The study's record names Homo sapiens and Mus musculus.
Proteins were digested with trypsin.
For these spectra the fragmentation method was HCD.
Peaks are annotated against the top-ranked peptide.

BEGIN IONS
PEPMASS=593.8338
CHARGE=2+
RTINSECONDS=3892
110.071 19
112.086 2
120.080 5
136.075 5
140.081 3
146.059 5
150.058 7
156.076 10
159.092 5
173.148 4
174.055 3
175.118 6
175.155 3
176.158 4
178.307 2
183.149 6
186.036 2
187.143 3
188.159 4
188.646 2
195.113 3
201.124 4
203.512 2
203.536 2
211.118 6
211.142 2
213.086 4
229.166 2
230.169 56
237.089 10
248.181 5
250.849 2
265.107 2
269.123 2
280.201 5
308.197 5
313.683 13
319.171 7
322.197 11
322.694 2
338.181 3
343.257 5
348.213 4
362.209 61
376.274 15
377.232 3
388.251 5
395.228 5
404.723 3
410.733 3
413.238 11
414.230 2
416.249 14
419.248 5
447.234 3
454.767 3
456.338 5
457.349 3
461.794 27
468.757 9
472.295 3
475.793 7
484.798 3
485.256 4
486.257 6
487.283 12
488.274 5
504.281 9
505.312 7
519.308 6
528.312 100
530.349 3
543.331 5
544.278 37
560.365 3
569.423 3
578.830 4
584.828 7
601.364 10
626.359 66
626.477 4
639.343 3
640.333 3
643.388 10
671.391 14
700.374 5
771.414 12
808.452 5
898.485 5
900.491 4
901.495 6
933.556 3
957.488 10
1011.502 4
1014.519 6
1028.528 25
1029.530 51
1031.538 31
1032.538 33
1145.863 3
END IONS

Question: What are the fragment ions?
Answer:
150.058 → y1 +M
237.089 → y2 +S
447.234 → y4 +PI
544.278 → y5 +P
700.374 → y6 +R
771.414 → y7 +A
416.249 → b1 +(+229.16)-W
487.283 → b2 +A
643.388 → b3 +R
419.248 → b5(2+) +PP
475.793 → b6(2+) +I
519.308 → b7(2+) +S
626.359 → b3-NH3
362.209 → b4-NH3(2+)
410.733 → b5-NH3(2+)
933.556 → b6-NH3
388.251 → a1
584.828 → parent-H2O(2+)
308.197 → int. PPI
395.228 → int. PPIS
112.086 → immonium R-NH3
159.092 → immonium W
230.169 → intact tag

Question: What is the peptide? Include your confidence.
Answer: (+229.16)-WARPPISM
ID confidence: 99%